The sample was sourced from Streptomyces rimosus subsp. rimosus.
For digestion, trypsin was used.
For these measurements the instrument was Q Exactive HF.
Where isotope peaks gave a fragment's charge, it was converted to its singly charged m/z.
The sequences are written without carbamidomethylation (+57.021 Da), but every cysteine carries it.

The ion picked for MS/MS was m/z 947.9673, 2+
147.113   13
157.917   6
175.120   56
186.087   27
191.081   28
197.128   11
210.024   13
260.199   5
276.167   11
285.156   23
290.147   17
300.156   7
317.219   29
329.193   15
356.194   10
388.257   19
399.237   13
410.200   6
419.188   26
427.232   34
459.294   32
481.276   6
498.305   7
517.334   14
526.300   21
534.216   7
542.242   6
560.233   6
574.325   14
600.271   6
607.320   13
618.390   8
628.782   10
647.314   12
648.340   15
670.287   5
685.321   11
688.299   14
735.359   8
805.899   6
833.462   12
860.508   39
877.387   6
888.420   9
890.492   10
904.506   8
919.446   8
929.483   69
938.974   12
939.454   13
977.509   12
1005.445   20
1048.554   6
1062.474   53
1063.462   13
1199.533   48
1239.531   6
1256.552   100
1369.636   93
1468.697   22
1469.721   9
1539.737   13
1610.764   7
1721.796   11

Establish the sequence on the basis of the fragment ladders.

Since the precursor at m/z 947.9673 has charge 2+, its neutral mass is 1893.920 Da.

We read the y series from the C-terminus, starting from water plus a proton (19.018):
y1 175.120: +156.102 = R
y2 290.147: +115.027 = D
y3 419.188: +129.041 = E
y4 534.216: +115.028 = D
y ion 877.387: +343.171 = residues left unassigned
y ion 1005.445: +128.058 = possibly Q, or A + G
y ion 1062.474: +57.029 = G
y ion 1199.533: +137.059 = H
y ion 1256.552: +57.019 = G
y ion 1369.636: +113.084 = L/I
y ion 1468.697: +99.061 = V
y ion 1539.737: +71.040 = A
y ion 1610.764: +71.027 = A
Final y -> MH+: 284.16 = possibly Q + R

In the b series, reading runs from the N-terminus and begins at a proton (1.007):
b2 186.087: +185.080 = possibly A + N, or G + Q
b3 285.156: +99.069 = V
b4 356.194: +71.038 = A
b5 427.232: +71.038 = A
b6 526.300: +99.068 = V
b ion 833.462: +307.162 = residues left unassigned
b ion 890.492: +57.030 = G

Putting the steps together: [185.080 Da]VAAVLGHG[128.058 Da][343.171 Da]DEDR. This is not a full sequence. Mass does not tell L from I, so L stands for either.

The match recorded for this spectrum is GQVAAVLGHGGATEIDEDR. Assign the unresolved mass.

Gap 185.080 -> GQ (185.080)
Gap 128.058 -> GA (128.059)
Gap 343.171 -> TEI (343.174)
Whole peptide: calculated 1893.918 Da, measured 1893.920.

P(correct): 99%
Peak assignments:
175.120  y1+
186.087  b2+
285.156  b3+
290.147  y2+
356.194  b4+
399.237  a5+
410.200  b5-NH3+
419.188  y3+
427.232  b5+
498.305  a6+
526.300  b6+
534.216  y4+
600.271  y11++
628.782  y12++
685.321  y13++
805.899  y16++
833.462  b9+
877.387  y7+
890.492  b10+
919.446  y18++
929.483  b11-H2O+
938.974  precursor-H2O++
939.454  precursor-NH3++
1005.445  y9+
1062.474  y10+
1199.533  y11+
1239.531  y12-NH3+
1256.552  y12+
1369.636  y13+
1468.697  y14+
1539.737  y15+
1610.764  y16+